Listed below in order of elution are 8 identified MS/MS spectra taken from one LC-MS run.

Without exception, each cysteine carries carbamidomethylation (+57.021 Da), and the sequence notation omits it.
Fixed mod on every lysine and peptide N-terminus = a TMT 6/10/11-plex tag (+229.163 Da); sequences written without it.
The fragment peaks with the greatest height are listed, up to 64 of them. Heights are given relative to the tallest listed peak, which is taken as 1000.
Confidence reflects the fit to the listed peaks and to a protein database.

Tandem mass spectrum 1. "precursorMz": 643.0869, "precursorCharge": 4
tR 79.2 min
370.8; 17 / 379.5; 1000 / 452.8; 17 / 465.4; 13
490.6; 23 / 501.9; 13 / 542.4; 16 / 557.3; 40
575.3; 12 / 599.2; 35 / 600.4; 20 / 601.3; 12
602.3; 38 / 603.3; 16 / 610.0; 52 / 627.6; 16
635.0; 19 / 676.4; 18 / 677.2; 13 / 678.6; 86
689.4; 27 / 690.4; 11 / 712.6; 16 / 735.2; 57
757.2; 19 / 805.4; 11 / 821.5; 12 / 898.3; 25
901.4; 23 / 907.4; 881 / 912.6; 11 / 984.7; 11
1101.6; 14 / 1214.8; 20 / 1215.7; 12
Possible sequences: {"CIVSPDTVIHCEGDPQKR": "probable"}
Intensity explained: 86%; Bonds covered: 7 of 17; Protein's organism: Paratrimastix pyriformis; Cleavage: one end was not made by the enzyme
Fragment matches: 379.5 y4++; 907.4 b14++; 678.6 y9++; 735.2 y10++; 610.0 y8++; 557.3 y12+++; 602.3 b3; 689.4 b4; 901.4 b6; 490.6 y10+++; 603.3 b3 M+1; 690.4 b4 M+1

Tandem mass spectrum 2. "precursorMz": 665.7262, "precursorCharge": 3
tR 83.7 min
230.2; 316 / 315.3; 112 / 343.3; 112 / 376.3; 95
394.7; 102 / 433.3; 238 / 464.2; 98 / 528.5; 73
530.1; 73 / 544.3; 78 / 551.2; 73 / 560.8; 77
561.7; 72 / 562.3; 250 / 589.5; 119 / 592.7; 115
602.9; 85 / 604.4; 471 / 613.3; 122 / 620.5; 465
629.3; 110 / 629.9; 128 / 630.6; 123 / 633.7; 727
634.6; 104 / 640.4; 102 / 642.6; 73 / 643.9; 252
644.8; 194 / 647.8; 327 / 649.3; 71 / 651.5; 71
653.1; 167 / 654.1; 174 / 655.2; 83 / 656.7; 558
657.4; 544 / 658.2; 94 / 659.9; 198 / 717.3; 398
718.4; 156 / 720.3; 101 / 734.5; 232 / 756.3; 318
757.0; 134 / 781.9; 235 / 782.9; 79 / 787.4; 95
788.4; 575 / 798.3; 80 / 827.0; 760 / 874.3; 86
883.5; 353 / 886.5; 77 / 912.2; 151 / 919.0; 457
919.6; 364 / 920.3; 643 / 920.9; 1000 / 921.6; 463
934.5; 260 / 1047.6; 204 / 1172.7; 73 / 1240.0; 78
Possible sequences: {"LGQQ[+0.9840]VPVVRPEEGK": "probable"}
Intensity explained: 42%; Bonds covered: 10 of 13; Protein's organism: Paratrimastix pyriformis
Fragment matches: 827.0 y13++; 788.4 y5; 657.4 b4; 604.4 b9++; 620.5 y9++; 717.3 b11++; 756.3 b5; 934.5 b7-H2O; 643.9 b10-H2O++; 562.3 y3; 433.3 y2; 781.9 b12++; 734.5 y11++; 659.9 prec-H2O+++; 653.1 b10++; 315.3 a1; 343.3 b1; 640.4 b4-NH3; 394.7 y5++; 376.3 y1; 658.2 b4 M+1; 798.3 y12++; 544.3 y3-H2O; 528.5 b3

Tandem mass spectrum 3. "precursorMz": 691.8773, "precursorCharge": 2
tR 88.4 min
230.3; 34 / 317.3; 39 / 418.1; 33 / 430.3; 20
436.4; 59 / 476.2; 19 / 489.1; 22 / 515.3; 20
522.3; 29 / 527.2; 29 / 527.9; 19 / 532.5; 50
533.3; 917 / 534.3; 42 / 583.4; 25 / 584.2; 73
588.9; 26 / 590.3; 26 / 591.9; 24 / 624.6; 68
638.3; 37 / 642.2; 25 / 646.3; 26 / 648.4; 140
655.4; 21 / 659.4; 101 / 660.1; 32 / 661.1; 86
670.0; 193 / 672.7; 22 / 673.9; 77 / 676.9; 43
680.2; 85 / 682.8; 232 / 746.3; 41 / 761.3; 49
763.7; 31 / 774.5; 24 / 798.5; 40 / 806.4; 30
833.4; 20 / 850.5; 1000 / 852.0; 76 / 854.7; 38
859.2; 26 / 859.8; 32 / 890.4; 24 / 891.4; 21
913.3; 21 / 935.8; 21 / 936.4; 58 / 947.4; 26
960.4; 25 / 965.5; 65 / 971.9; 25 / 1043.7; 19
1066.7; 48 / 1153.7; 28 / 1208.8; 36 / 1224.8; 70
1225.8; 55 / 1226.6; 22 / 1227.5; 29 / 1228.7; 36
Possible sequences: {"STN[+0.9840]GVGLTTFR": "secure"}
Intensity explained: 55%; Bonds covered: 7 of 10
Fragment matches: 850.5 y8; 533.3 b3; 682.8 prec-H2O++; 965.5 y9; 1066.7 y10; 534.3 b3 M+1; 746.3 b6; 317.3 b1; 1208.8 b10; 418.1 b2; 590.3 b4; 947.4 y9-H2O; 960.4 b8; 833.4 y8-NH3; 515.3 b3-H2O; 1043.7 b9-H2O

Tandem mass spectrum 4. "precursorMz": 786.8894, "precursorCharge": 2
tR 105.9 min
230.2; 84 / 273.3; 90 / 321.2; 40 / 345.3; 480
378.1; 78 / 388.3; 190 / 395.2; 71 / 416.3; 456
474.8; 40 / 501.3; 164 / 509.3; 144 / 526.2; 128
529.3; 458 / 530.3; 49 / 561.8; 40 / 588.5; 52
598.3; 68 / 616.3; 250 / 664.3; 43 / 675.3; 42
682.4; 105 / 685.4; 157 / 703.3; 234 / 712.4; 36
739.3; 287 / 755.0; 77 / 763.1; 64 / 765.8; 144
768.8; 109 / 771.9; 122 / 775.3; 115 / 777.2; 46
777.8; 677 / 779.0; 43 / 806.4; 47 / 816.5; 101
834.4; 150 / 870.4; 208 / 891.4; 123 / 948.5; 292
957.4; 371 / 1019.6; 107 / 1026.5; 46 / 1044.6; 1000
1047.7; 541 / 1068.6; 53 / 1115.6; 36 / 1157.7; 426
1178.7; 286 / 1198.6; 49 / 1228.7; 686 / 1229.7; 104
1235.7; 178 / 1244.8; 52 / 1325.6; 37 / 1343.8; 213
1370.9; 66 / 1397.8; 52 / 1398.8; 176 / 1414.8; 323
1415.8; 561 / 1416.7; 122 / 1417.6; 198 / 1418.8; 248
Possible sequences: {"DALSSMGGVMGYR": "secure"}
Intensity explained: 75%; Bonds covered: 12 of 12; Protein's organism: Paratrimastix pyriformis; Cleavage: one end was not made by the enzyme
Fragment matches: 1044.6 y10; 1228.7 y12; 777.8 prec-H2O++; 1047.7 b9; 345.3 b1; 529.3 b3; 416.3 b2; 1157.7 y11; 957.4 y9; 948.5 b8; 739.3 y7; 1178.7 b10; 616.3 b4; 703.3 b5; 870.4 y8; 388.3 a2; 1235.7 b11; 1398.8 b12; 501.3 a3; 685.4 b5-H2O; 834.4 b6; 509.3 y4-NH3; 526.2 y4; 891.4 b7; 1019.6 a9; 682.4 y6; 1229.7 y12 M+1; 816.5 b6-H2O; 378.1 y3-NH3; 395.2 y3; 598.3 b4-H2O; 588.5 a4; 530.3 b3 M+1; 806.4 a6; 1026.5 y10-H2O; 675.3 a5; 321.2 y2-NH3

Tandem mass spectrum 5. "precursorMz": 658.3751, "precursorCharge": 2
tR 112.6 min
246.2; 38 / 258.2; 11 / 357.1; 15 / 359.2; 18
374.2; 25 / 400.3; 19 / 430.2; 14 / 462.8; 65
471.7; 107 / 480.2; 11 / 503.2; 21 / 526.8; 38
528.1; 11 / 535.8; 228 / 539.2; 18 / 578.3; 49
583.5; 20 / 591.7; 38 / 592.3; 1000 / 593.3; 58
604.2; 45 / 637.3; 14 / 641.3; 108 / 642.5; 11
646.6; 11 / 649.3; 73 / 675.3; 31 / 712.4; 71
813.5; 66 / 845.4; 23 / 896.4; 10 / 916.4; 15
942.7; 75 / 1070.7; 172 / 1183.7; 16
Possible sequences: {"GLAGLATEQIN": "secure"}
Intensity explained: 35%; Bonds covered: 8 of 10; Protein's organism: Paratrimastix pyriformis; Cleavage: one end was not made by the enzyme
Fragment matches: 1070.7 b9; 641.3 b5; 471.7 b3; 942.7 b8; 649.3 prec-H2O++; 712.4 b6; 813.5 b7; 604.2 y5; 246.2 y2; 675.3 y6; 374.2 y3; 845.4 y8; 503.2 y4; 400.3 b2; 1183.7 b10

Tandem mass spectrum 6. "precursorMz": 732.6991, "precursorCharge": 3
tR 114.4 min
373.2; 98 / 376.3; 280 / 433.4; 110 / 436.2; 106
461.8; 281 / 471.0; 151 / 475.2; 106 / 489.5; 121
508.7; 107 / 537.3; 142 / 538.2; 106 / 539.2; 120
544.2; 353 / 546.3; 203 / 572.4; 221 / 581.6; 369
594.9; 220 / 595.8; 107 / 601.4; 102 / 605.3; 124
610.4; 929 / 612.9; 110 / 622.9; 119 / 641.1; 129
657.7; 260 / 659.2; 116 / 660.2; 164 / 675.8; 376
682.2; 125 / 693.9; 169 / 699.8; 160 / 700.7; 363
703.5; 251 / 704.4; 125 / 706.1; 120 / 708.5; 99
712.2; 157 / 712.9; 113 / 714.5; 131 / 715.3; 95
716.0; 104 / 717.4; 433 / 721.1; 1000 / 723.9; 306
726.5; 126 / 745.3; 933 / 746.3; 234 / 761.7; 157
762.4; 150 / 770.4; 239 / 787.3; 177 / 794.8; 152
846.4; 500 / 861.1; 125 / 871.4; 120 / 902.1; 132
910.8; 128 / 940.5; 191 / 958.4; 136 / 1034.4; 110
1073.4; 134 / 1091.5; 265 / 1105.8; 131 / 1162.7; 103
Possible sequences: {"AINLETSFGGMTPESQER": "secure"}
Intensity explained: 39%; Bonds covered: 8 of 17; Protein's organism: Paratrimastix pyriformis; Cleavage: one end was not made by the enzyme
Fragment matches: 745.3 y6; 610.4 b10++; 846.4 y7; 717.4 b12-H2O++; 675.8 b11++; 581.6 b9++; 1091.5 y10; 770.4 b5; 746.3 y6 M+1; 546.3 y10++; 940.5 b7-H2O; 958.4 b7; 726.5 b12++; 871.4 b6; 1034.4 y9; 1162.7 b9

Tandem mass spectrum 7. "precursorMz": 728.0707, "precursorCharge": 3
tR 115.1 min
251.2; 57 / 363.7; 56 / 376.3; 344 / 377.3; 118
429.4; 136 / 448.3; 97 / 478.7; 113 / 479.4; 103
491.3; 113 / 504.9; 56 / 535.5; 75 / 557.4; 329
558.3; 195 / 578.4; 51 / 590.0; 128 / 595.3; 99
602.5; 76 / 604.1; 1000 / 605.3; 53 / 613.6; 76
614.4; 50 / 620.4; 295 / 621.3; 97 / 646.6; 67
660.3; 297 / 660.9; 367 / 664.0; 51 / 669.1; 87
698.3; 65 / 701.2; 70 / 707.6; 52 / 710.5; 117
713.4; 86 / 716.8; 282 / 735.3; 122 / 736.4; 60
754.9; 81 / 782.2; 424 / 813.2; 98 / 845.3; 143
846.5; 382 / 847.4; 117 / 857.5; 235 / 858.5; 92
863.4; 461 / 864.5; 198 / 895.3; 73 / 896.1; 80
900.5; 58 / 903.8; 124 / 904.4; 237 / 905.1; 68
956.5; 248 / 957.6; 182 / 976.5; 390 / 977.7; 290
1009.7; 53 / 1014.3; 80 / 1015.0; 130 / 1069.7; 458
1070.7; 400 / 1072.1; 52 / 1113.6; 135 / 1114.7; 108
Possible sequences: {"TNLPAMVLHLQDEDK": "secure"}
Intensity explained: 67%; Bonds covered: 10 of 14; Protein's organism: Paratrimastix pyriformis; Cleavage: one end was not made by the enzyme
Fragment matches: 604.1 b9++; 863.4 y5; 1069.7 b8; 782.2 b12++; 976.5 y6; 846.5 b13++; 660.9 b10++; 376.3 y1; 557.4 y7++; 620.4 y3; 977.7 y6 M+1; 956.5 b7; 904.4 b14++; 857.5 b6; 864.5 y5 M+1; 957.6 b7 M+1; 845.3 y5-H2O; 429.4 b6++; 1113.6 y7; 735.3 y4; 377.3 y1 M+1; 491.3 y2; 478.7 b7++; 1114.7 y7 M+1; 813.2 y12++; 621.3 y3 M+1; 858.5 b6 M+1; 535.5 b8++; 736.4 y4 M+1

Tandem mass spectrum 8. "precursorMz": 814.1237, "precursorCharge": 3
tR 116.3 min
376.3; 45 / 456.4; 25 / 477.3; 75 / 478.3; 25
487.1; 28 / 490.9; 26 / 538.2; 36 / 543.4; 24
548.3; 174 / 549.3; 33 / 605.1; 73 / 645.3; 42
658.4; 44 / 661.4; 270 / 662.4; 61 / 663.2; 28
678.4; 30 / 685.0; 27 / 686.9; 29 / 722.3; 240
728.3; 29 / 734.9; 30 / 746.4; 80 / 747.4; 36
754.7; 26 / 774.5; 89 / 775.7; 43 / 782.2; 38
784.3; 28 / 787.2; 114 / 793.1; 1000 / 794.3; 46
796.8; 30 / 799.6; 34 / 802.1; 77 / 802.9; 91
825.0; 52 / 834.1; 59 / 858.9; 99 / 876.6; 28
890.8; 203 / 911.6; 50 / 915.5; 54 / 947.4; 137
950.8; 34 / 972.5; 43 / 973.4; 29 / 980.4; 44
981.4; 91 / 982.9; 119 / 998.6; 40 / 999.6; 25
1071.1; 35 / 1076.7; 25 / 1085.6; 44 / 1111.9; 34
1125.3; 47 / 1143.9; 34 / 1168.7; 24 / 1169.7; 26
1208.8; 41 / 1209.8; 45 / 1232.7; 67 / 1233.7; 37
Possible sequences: {"ATNETPELM[+15.9949]PLSHLLATK": "secure"}
Intensity explained: 47%; Bonds covered: 13 of 17; Protein's organism: Paratrimastix pyriformis; Cleavage: one end was not made by the enzyme
Fragment matches: 661.4 y4; 722.3 b11++; 890.8 b14++; 548.3 y3; 947.4 b15++; 982.9 b16++; 774.5 y5; 746.4 b5; 477.3 y2; 1232.7 b9; 662.4 y4 M+1; 834.1 b13++; 911.6 y6; 376.3 y1; 1085.6 b8; 972.5 b7; 645.3 b4; 1208.8 y9; 998.6 y7; 1233.7 b9 M+1; 747.4 b5 M+1; 799.6 y12++; 549.3 y3 M+1; 678.4 y10++; 734.9 y11++; 973.4 b7 M+1; 728.3 b5-H2O; 999.6 y7 M+1; 478.3 y2 M+1

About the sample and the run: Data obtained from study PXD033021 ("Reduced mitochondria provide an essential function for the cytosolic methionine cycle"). The sample under study is from Paratrimastix pyriformis. Experimental condition: material: cells; tmt channels: differential centrifugation subcellular fractions (LOPIT). Proteolytic enzyme: trypsin. Instrument and fragmentation method: Orbitrap Fusion, CID. Fragment tolerance: 0.5 m/z.